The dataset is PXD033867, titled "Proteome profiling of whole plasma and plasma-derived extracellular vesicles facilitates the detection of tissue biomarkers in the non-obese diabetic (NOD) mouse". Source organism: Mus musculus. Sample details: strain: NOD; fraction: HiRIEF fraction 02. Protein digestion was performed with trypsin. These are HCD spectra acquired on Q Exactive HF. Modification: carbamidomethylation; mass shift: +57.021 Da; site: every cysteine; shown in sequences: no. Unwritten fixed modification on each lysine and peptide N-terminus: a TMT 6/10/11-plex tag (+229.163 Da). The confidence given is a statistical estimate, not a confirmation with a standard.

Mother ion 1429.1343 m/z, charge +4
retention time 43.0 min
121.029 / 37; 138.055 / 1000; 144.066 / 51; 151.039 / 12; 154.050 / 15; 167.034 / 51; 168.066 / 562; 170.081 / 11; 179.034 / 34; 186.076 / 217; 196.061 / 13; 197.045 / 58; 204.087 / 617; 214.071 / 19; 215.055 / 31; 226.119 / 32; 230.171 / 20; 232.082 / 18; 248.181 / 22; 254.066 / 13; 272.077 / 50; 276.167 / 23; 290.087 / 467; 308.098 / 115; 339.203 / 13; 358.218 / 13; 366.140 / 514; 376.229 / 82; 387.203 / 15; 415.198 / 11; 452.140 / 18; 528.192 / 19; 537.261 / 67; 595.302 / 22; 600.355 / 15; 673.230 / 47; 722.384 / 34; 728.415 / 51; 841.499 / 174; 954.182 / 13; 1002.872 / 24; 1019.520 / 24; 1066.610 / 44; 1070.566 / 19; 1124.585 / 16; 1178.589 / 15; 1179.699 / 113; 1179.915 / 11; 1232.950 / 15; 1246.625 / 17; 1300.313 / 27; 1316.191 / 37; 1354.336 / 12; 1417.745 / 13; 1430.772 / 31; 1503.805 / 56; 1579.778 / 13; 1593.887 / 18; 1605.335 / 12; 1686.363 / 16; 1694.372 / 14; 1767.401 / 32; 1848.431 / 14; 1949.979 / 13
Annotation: 600.355 [b3+] | 728.415 [b5+] | 841.499 [b6+] | 1066.610 [b8+] | 1179.699 [b9+] | 1593.887 [b13+] | 1070.566 [b19++] | 138.055 [HexNAc fragment oxonium] | 144.066 [HexNAc fragment oxonium] | 168.066 [HexNAc-2H2O oxonium] | 186.076 [HexNAc-H2O oxonium] | 204.087 [HexNAc oxonium] | 366.140 [HexHexNAc oxonium] | 528.192 [Hex2HexNAc oxonium] | 1316.191 [Y1++] | 1579.778 [Y4++] | 226.119 [internal-PQ] | 339.203 [internal-LPQ] | 415.198 [internal-PPGY] | 230.171 [tag ion]
First choice: LQEGALPQLPPGYPPHSGANR, glycosylated (about 3285 Da of glycan, composition uncertain)
Probability correct: 0.90
Observed mass: 5712.508 Da